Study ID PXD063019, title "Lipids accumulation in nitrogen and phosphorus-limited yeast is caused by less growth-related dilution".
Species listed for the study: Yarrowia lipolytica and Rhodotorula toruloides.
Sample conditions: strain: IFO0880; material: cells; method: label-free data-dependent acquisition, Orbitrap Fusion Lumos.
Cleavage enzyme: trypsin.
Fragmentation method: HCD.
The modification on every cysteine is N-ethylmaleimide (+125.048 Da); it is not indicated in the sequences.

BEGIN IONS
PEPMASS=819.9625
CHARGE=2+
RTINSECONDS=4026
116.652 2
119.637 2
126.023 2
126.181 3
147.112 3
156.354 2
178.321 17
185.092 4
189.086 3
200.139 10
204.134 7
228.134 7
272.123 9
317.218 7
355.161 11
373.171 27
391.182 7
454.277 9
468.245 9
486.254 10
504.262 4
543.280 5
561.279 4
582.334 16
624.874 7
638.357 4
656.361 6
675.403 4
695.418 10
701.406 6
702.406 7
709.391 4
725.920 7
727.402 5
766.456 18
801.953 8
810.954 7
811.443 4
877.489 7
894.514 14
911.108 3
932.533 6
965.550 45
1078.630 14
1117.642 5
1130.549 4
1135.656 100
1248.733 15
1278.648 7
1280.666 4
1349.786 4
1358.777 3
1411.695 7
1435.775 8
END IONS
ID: STTTIGLAQALGAHLGK (confidence 99%)
PTMs: none
Elemental formula: C71H123N21O23
Calculated mass: 1637.9101 Da
Measured neutral mass: 1637.910 Da
Peak identities: 1135.656 y(12), 965.550 y(10), 373.171 b(4)-H2O, 766.456 y(8), 582.334 y(6), 1248.733 y(13), 894.514 y(9), 1078.630 y(11), 695.418 y(7), 486.254 b(5)-H2O, 272.123 b(3)-H2O, 454.277 y(4), 1435.775 b(15), 877.489 y(9)-NH3, 317.218 y(3), 391.182 b(4), 204.134 y(2), 810.954 precursor-H2O^2+, 725.920 y(15)^2+, 624.874 y(13)^2+, 656.361 b(7)-H2O, 543.280 b(6)-H2O, 727.402 b(8)-H2O, 504.262 b(5), 709.391 b(15)-H2O^2+, 811.443 precursor-NH3^2+, 675.403 y(14)^2+, 1349.786 y(14), 189.086 b(2), 147.112 y(1)